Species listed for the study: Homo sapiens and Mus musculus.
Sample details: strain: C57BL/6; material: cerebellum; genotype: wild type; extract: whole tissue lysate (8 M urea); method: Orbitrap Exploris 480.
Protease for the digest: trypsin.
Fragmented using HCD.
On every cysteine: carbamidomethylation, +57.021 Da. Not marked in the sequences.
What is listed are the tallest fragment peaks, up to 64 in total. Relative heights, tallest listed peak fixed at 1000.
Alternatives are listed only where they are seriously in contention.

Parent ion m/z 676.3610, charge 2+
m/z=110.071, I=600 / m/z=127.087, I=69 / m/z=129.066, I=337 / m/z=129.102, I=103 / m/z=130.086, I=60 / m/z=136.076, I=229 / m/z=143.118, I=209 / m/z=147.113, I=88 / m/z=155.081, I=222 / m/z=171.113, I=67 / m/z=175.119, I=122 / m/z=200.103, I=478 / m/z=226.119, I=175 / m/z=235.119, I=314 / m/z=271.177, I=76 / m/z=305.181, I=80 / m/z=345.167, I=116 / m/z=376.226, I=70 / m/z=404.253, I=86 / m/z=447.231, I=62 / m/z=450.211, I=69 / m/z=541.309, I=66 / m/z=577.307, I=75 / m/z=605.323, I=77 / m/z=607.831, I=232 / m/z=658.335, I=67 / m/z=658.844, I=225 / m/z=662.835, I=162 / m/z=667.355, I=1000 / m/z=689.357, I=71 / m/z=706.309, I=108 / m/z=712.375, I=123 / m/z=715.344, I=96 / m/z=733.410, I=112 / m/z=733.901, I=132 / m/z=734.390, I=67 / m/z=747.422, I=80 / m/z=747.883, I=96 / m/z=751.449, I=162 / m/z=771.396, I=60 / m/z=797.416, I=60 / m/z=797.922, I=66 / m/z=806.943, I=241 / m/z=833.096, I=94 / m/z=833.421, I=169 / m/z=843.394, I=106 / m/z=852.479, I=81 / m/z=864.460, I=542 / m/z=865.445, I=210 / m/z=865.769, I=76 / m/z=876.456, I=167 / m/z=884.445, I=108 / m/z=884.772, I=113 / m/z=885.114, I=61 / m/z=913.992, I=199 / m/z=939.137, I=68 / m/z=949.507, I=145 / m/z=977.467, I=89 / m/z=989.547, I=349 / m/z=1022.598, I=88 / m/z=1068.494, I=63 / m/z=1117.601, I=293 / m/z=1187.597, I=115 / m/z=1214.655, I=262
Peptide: HPQLEAVLMGTR [very strong, 99%]
Mods: none
Precursor error: -0.3 ppm
Matched intensity: 35%
Bond coverage: 7 of 11
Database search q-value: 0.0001
Order taken from the database: A6-V7, L8-T11
Interpreted peaks:
imm(H)	110.071
y1	175.119
b2	235.119
b3-H2O	345.167
y5	577.307
y11²⁺	607.831
b6-H2O	658.335
p-H2O²⁺	667.355
y7	747.422
y8	876.456
y9	989.547
y10	1117.601
y11	1214.655